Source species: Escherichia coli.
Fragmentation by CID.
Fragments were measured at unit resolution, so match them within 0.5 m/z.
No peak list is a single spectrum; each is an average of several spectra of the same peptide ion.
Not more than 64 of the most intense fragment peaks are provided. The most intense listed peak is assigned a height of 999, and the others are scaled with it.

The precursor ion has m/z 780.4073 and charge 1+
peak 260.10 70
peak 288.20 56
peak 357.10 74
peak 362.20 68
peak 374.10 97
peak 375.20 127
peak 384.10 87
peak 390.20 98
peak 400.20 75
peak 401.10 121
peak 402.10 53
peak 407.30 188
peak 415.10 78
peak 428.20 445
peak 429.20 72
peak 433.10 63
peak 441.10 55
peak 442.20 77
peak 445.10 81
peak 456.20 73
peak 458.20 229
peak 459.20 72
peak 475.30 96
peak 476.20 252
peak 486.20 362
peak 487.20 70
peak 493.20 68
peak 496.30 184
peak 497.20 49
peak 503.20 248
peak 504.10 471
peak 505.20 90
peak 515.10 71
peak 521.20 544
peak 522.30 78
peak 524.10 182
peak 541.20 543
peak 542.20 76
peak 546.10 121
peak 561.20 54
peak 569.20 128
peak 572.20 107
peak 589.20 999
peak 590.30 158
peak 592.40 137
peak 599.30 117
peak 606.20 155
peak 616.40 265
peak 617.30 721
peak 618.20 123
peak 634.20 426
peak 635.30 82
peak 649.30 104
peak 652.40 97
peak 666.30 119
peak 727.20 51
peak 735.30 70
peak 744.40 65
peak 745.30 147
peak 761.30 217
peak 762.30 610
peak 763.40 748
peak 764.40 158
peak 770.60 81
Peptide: MGANFLK
Est. probability: 98%
Explained intensity: 31%; Source protein: Elongation factor G (fusA, P0A6M8); Position in protein: 147-153
Fragment matches:
y3+	407.30
y5+	592.40
y6+	649.30
b4+	374.10
b6+	634.20
b5-H2O+	503.20
b6-H2O+	616.40
a6+	606.20
y4+ or b5+	521.20
precursor-H2O+	762.30
precursor-NH3+	763.40
b6+ iso1	635.30